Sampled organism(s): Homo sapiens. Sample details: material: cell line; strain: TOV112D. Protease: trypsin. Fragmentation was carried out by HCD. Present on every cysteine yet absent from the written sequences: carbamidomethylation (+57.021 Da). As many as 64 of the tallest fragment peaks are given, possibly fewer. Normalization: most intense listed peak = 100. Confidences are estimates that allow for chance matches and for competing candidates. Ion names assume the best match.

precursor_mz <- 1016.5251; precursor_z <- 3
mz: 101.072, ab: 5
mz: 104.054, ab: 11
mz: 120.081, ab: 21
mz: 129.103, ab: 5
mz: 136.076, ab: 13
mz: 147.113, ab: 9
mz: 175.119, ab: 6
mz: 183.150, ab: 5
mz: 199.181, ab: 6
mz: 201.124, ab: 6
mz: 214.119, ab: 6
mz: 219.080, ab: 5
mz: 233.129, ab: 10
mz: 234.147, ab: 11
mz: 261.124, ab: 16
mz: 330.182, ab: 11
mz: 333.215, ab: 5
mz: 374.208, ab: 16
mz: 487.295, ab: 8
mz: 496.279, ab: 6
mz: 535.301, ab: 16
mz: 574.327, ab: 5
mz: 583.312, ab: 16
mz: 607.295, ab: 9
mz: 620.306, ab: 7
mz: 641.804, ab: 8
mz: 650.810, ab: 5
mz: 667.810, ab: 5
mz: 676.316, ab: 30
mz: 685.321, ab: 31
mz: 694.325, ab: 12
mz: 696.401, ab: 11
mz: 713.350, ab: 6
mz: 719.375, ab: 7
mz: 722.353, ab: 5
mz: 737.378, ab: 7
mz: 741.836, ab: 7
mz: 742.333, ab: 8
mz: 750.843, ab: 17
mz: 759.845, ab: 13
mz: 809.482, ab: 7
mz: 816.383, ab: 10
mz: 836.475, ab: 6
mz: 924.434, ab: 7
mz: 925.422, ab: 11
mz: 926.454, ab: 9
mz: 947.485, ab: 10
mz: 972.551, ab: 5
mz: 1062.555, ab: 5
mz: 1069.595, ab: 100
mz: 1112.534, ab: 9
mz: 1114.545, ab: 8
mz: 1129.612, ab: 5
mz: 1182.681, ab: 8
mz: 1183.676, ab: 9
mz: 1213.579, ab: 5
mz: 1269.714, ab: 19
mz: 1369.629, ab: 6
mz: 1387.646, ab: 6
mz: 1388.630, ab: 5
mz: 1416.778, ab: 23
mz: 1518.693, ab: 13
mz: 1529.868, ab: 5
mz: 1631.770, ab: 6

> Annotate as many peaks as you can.
147.113 (y(1)) | 234.147 (y(2)) | 333.215 (y(3)) | 496.279 (y(4)) | 583.312 (y(5)) | 696.401 (y(6)) | 809.482 (y(7)) | 972.551 (y(8)) | 1069.595 (y(9)) | 535.301 (y(9)++) | 1182.681 (y(10)) | 1269.714 (y(11)) | 1416.778 (y(12)) | 1529.868 (y(13)) | 214.119 (b(2)) | 1112.534 (b(10)) | 1213.579 (b(11)) | 607.295 (b(11)++) | 650.810 (b(12)++) | 1387.646 (b(13)) | 694.325 (b(13)++) | 1518.693 (b(14)) | 759.845 (b(14)++) | 1631.770 (b(15)) | 816.383 (b(15)++) | 129.103 (y(1)-H2O) | 641.804 (b(12)-H2O++) | 1369.629 (b(13)-H2O) | 685.321 (b(13)-H2O++) | 750.843 (b(14)-H2O++) | 924.434 (b(17)-H2O++) | 201.124 (int(SI)) | 219.080 (int(SM)) | 233.129 (int(PY-CO)) | 261.124 (int(PY)) | 374.208 (int(IPY)) | 487.295 (int(IPYI)) | 574.327 (int(PYIIS)) | 101.072 (imm. Q) | 104.054 (imm. M) | 120.081 (imm. F) | 136.076 (imm. Y) | 1183.676 (y(10) 13C)

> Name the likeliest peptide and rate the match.
#1 VNGELRQEGETSSMIFSIPYIISYVSK - 99%

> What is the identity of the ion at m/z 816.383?
The identity of the m/z 816.383 peak is b(15)++: the first 15 residues (VNGELRQEGETSSMI), charge 2+.

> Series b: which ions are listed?
b2, b10, b11, b12, b13, b14 and b15.